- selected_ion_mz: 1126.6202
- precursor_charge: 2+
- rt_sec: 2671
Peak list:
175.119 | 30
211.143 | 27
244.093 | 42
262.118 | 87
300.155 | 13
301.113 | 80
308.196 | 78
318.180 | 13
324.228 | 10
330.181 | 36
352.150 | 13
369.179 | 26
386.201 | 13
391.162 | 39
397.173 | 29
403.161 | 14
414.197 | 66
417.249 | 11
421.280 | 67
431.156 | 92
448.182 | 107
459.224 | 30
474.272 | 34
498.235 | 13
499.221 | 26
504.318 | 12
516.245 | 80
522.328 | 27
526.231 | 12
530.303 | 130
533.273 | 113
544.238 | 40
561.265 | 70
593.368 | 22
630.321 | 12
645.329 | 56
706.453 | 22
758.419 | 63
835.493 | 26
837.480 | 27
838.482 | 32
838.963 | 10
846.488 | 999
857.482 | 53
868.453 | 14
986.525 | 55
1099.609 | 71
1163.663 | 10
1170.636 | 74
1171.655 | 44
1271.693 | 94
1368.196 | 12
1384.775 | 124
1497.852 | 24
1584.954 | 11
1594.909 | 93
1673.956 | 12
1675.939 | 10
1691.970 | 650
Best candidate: FNEGLPPILTALEVLDNQIR (prob. 99%)
Mods: none
Cleavages seen: 16 of 19
Fragment matches:
| m/z | ion |
|---|---|
| 846.488 | y15 2+ |
| 1691.970 | y15 |
| 530.303 | y4 |
| 1384.775 | y12 |
| 533.273 | a5 |
| 448.182 | b4 |
| 1271.693 | y11 |
| 1594.909 | y14 |
| 431.156 | b4-NH3 |
| 262.118 | b2 |
| 301.113 | internal NEG |
| 308.196 | internal LPP |
| 1170.636 | y10 |
| 1099.609 | y9 |
| 561.265 | b5 |
| 421.280 | internal LPPI |
| 414.197 | internal NEGL |
| 758.419 | y6 |
| 645.329 | y5 |
| 986.525 | y8 |
| 857.482 | y7 |
| 244.093 | internal NE |
| 544.238 | b5-NH3 |
| 391.162 | b3 |
| 175.119 | y1 |
| 522.328 | internal PPILT |
| 211.143 | internal LP |
| 837.480 | y15-H2O 2+ |
| 1497.852 | y13 |
| 593.368 | internal PPILTA |
| 868.453 | b8 |
| 300.155 | internal EGL |
| 1673.956 | y15-H2O |
| 324.228 | internal PIL |

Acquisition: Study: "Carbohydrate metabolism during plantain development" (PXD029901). Derived from Musa AAB Group. Fruit pulp proteomes of two plantain banana cultivars were followed from bunch emergence to maturity to study starch and sugar synthesis and breakdown. Five plants per cultivar were sampled repeatedly, one fruit per plant, at successive weeks after bunch emergence (6 to 12 weeks analysed by proteomics), combined with metabolite quantification and flux modelling. Protease: trypsin. Instrument for these spectra: Q Exactive.